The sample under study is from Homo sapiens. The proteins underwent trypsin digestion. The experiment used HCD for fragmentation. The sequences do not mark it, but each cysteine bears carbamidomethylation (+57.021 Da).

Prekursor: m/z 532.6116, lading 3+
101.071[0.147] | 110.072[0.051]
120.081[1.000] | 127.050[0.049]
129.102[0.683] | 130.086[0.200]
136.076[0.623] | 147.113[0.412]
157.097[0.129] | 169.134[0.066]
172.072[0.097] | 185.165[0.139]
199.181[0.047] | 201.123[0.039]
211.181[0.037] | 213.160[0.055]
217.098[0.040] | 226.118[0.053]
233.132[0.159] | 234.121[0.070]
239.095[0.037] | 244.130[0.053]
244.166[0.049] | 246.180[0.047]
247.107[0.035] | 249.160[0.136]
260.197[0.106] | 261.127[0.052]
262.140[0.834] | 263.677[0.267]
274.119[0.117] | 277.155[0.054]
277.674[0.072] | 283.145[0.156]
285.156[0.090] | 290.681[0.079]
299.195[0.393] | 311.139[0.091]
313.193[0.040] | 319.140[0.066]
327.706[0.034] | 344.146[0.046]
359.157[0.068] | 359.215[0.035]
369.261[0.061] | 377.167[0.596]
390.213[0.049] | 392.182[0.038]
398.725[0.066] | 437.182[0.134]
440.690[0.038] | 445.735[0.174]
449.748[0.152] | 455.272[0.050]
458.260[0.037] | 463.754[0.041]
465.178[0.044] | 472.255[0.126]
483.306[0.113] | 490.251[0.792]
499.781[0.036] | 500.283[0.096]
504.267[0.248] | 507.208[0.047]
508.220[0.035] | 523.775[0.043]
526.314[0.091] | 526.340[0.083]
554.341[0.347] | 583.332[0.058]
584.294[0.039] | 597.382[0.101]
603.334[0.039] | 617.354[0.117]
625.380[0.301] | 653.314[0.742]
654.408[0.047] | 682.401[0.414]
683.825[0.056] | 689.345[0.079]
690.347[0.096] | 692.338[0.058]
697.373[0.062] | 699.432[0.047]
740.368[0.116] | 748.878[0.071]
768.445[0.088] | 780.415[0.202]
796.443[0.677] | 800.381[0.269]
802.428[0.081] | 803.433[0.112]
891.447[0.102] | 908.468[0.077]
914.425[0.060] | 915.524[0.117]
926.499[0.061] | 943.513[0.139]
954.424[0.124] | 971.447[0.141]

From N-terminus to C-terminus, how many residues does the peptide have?
The peptide is 14 residues long.

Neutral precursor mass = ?
Subtract 1.00728 from the m/z and multiply the result by 3: 1594.813 Da.

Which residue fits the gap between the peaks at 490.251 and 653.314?
The gap comes to 163.063. The residue that fits is tyrosine (Y), residue mass 163.063.

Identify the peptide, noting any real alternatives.
  VLRNAAGNFYIN[Deamidated]DK: near certain, 99%

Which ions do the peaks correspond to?
147.113  y(1)
262.140  y(2)
377.167  y(3)
490.251  y(4)
653.314  y(5)
800.381  y(6)
914.425  y(7)
971.447  y(8)
692.338  y(12)²⁺
748.878  y(13)²⁺
213.160  b(2)
369.261  b(3)
483.306  b(4)
554.341  b(5)
277.674  b(5)²⁺
625.380  b(6)
313.193  b(6)²⁺
682.401  b(7)
796.443  b(8)
398.725  b(8)²⁺
943.513  b(9)
472.255  b(9)²⁺
129.102  y(1)-H2O
130.086  y(1)-NH3
244.130  y(2)-H2O
359.157  y(3)-H2O
392.182  y(6)-NH3²⁺
954.424  y(8)-NH3
683.825  y(12)-NH3²⁺
740.368  y(13)-NH3²⁺
390.213  b(8)-NH3²⁺
185.165  a(2)
597.382  a(6)
654.408  a(7)
768.445  a(8)
172.072  internal-GN
249.160  internal-YI-CO
277.155  internal-YI
283.145  internal-FY-CO
311.139  internal-FY
319.140  internal-GNF
344.146  internal-IN[Deamidated]D
455.272  internal-LRNA
507.208  internal-YIN[Deamidated]D
120.081  imm(F)
136.076  imm(Y)

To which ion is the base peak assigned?
m/z 120.081 corresponds to imm(F), i.e. the immonium ion of phenylalanine.

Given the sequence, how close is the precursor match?
Referenced to the computed m/z of 532.6107, the error is +1.6 ppm.